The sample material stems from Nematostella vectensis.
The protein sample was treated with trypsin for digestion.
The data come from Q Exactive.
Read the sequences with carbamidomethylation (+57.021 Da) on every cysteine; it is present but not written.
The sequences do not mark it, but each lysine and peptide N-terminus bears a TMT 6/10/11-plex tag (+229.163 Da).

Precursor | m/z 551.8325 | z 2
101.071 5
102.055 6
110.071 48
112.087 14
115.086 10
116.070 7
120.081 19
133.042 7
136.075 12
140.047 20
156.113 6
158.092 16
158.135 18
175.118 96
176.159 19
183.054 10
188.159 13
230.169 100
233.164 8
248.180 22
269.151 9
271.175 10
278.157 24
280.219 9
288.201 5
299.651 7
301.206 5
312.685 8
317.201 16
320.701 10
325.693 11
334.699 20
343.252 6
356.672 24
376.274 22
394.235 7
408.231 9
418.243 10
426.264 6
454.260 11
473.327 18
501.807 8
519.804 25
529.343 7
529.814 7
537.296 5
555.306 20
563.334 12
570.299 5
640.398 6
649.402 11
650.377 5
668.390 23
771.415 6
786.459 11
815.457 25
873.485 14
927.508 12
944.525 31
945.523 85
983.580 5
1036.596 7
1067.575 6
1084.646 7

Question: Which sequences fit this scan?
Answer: SHTLFIR
Probability: 0.99

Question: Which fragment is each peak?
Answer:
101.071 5 ?
102.055 6 ?
110.071 48 immonium H
112.087 14 immonium R-NH3
115.086 10 ?
116.070 7 ?
120.081 19 immonium F
133.042 7 ?
136.075 12 ?
140.047 20 ?
156.113 6 ?
158.092 16 y1-NH3
158.135 18 ?
175.118 96 y1
176.159 19 ?
183.054 10 ?
188.159 13 ?
230.169 100 intact tag
233.164 8 ?
248.180 22 ?
269.151 9 ?
271.175 10 y2-NH3
278.157 24 ?
280.219 9 ?
288.201 5 y2
299.651 7 ?
301.206 5 ?
312.685 8 ?
317.201 16 b1
320.701 10 ?
325.693 11 b4-H2O(2+)
334.699 20 b4(2+)
343.252 6 ?
356.672 24 ?
376.274 22 ?
394.235 7 ?
408.231 9 b5(2+)
418.243 10 y3-NH3
426.264 6 a2
454.260 11 b2
473.327 18 ?
501.807 8 ?
519.804 25 ?
529.343 7 ?
529.814 7 ?
537.296 5 b3-H2O
555.306 20 b3
563.334 12 ?
570.299 5 ?
640.398 6 a4
649.402 11 y5
650.377 5 b4-H2O
668.390 23 b4
771.415 6 ?
786.459 11 y6
815.457 25 b5
873.485 14 ?
927.508 12 ?
944.525 31 ?
945.523 85 ?
983.580 5 ?
1036.596 7 ?
1067.575 6 ?
1084.646 7 ?

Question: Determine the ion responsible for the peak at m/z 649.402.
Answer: Ion y5 is the peak at m/z 649.402: the last 5 residues (TLFIR), charge 1+.

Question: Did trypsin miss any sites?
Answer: No, none.